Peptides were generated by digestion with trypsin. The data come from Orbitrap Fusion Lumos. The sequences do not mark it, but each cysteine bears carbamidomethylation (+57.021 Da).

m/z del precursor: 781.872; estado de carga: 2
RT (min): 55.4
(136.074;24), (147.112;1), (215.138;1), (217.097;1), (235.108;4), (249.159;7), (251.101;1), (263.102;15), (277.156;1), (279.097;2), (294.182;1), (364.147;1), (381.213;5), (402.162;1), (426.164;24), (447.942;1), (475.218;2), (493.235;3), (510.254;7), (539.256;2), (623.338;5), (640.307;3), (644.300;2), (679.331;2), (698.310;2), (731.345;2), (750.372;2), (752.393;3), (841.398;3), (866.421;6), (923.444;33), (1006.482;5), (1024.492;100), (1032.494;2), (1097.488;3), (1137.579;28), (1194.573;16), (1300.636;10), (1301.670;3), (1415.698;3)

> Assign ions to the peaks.
y1 +K at 147.112, y2 +F at 294.182, y3 +S at 381.213, y4 +E at 510.254, y5 +I at 623.338, y7 +NE at 866.421, y8 +G at 923.444, y9 +T at 1024.492, y10 +I at 1137.579, y11 +Y at 1300.636, b2 +FD at 263.102, b3 +Y at 426.164, y2-NH3 at 277.156, y9-H2O at 1006.482, a2 at 235.108, internal IT at 215.138, internal DY-CO at 251.101, internal DY at 279.097, internal ESF at 364.147, internal TGNE at 402.162, Y immonium at 136.074

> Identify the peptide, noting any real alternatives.
* FDYITGNEIESFK, very high

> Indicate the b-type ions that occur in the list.
b2 and b3.